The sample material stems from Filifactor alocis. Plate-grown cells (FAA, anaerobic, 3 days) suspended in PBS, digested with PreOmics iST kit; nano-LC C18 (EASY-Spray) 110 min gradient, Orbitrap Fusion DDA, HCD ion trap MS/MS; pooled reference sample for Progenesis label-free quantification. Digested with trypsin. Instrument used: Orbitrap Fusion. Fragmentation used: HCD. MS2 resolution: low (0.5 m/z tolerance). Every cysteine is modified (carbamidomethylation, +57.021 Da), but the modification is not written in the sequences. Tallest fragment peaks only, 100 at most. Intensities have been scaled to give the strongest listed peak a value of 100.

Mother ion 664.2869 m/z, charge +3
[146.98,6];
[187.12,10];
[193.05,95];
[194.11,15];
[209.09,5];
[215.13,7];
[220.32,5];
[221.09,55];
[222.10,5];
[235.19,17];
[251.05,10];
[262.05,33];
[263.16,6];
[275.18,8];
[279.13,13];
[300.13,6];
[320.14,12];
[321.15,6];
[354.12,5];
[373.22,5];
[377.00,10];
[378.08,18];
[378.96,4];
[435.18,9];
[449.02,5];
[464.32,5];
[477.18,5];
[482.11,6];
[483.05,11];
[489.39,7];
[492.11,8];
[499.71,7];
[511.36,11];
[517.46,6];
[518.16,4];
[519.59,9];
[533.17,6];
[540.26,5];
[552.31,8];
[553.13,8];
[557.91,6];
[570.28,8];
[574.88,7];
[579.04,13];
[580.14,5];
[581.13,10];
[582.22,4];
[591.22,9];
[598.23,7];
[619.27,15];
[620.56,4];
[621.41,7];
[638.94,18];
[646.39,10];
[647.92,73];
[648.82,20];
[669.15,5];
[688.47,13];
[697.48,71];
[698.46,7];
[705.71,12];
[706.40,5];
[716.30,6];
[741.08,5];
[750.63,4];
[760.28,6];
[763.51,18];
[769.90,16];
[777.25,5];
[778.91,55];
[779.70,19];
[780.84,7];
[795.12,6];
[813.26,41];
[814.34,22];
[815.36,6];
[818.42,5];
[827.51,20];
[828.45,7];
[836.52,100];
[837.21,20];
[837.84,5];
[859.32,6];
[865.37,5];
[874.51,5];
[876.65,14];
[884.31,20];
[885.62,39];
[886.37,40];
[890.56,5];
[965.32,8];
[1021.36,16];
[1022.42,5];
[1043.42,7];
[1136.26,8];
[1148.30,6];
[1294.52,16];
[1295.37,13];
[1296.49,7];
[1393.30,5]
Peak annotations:
  836.52 y15++
  193.05 a2
  647.92 y12++
  697.48 y13++
  778.91 y14++
  221.09 b2
  813.26 y7
  886.37 y16++
  262.05 y2
  814.34 y7 13C
  884.31 y8
  769.90 y14-H2O++
  1021.36 y9
  1294.52 y12
  619.27 y11++
  688.47 y13-H2O++
  579.04 y5
  1295.37 y12 13C
  320.14 b3
  511.36 y9++
  377.00 y3
  435.18 b4
  591.22 y16+++
  519.59 y14+++
  1136.26 y10
  492.11 y4
  598.23 b5
  716.30 y6
  146.98 y1
  865.37 b16++
  1022.42 y9 13C
Top hit: GYVDYVGTDHAPHSDDDK
Estimated confidence: 0.99
Not ruled out: none close
Molecular formula: C85H119N23O33; Calculated monoisotopic mass: 1989.8341 Da; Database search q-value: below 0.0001; Source protein: Amidohydrolase family protein (HMPREF0389_00790, D6GQ15); Neutral mass: 1989.839 Da; Order taken from the database: G1-Y2